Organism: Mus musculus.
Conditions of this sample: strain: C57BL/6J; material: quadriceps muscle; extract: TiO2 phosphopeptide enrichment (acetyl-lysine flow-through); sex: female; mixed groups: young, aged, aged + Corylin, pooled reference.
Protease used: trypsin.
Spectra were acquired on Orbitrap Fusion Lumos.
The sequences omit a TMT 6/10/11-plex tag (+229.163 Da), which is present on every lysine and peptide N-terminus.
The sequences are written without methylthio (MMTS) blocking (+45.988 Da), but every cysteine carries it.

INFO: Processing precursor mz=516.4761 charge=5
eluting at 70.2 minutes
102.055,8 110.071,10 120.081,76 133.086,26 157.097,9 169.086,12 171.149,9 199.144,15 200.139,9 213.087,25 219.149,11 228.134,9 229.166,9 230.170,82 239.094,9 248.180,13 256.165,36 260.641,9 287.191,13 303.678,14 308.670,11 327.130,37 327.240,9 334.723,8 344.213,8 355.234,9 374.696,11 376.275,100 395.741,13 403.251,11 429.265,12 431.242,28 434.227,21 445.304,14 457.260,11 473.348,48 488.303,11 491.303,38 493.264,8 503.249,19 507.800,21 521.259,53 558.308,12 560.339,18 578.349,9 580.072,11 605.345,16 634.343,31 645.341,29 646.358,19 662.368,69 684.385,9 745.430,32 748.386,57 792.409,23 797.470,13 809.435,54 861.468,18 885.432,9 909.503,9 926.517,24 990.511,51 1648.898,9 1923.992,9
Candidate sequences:
  GM(ox)SLNLEPDNVGVVVFGNDK - confident
PTMs: oxidation on M2
Precursor mass error: -2.8 ppm
Matched intensity: 68%
Cleavages seen: 12 of 19
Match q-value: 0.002
Stretches of unproven order: P8-V15
Labelled peaks:
102.055,8[E immonium] 110.071,10[?] 120.081,76[F immonium] 133.086,26[?] 157.097,9[internal VG] 169.086,12[?] 171.149,9[internal VV-CO] 199.144,15[internal VV] 200.139,9[internal LN-CO] 213.087,25[internal PD] 219.149,11[?] 228.134,9[internal LN] 229.166,9[?] 230.170,82[cleaved tag] 239.094,9[?] 248.180,13[?] 256.165,36[internal VGV] 260.641,9[?] 287.191,13[b1] 303.678,14[?] 308.670,11[?] 327.130,37[internal PDN] 327.240,9[?] 334.723,8[?] 344.213,8[?] 355.234,9[internal VGVV] 374.696,11[?] 376.275,100[y1] 395.741,13[?] 403.251,11[?] 429.265,12[?] 431.242,28[?] 434.227,21[b2] 445.304,14[?] 457.260,11[b3-CH4SO] 473.348,48[?] 488.303,11[?] 491.303,38[y2] 493.264,8[a3] 503.249,19[b3-H2O] 507.800,21[?] 521.259,53[b3] 558.308,12[?] 560.339,18[?] 578.349,9[?] 580.072,11[?] 605.345,16[y3] 634.343,31[b4] 645.341,29[y4-NH3] 646.358,19[?] 662.368,69[y4] 684.385,9[b5-CH4SO] 745.430,32[?] 748.386,57[b5] 792.409,23[y5-NH3] 797.470,13[b6-CH4SO] 809.435,54[y5] 861.468,18[b6] 885.432,9[?] 909.503,9[?] 926.517,24[b7-CH4SO] 990.511,51[b7] 1648.898,9[?] 1923.992,9[?]